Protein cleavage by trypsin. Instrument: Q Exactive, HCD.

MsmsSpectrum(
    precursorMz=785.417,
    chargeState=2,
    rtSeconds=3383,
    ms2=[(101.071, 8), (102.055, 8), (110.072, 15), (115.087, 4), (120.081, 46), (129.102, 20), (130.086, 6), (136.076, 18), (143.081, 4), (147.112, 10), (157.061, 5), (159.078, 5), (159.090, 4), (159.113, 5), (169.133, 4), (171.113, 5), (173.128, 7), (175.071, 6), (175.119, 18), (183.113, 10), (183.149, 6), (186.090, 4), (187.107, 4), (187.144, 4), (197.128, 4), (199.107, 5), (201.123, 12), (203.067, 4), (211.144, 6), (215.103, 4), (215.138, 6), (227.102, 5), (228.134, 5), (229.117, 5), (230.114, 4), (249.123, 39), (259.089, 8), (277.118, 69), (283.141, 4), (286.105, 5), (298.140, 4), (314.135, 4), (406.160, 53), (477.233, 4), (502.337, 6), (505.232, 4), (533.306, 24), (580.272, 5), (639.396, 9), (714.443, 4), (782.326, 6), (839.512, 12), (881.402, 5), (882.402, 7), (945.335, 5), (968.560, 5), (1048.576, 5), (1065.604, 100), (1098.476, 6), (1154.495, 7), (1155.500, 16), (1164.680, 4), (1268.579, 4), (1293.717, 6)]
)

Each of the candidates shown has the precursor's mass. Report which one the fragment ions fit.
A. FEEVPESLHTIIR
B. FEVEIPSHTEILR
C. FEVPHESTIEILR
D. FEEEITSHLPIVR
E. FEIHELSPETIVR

(A)

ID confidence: very strong
Peaks accounted for: 102.055: immonium E | 110.072: immonium H | 120.081: immonium F | 169.133: internal VP-CO | 173.128: internal SL-CO | 175.119: y1 | 183.113: internal SL-H2O | 187.144: internal TI-CO | 197.128: internal VP | 199.107: internal PE-CO | 201.123: internal SL | 215.138: internal TI | 227.102: internal PE | 229.117: internal EV | 249.123: a2 | 277.118: b2 | 314.135: internal PES | 406.160: b3 | 477.233: a4 | 502.337: y4 | 505.232: b4 | 533.306: y9++ | 639.396: y5 | 839.512: y7 | 968.560: y8 | 1048.576: y9-NH3 | 1065.604: y9 | 1164.680: y10 | 1293.717: y11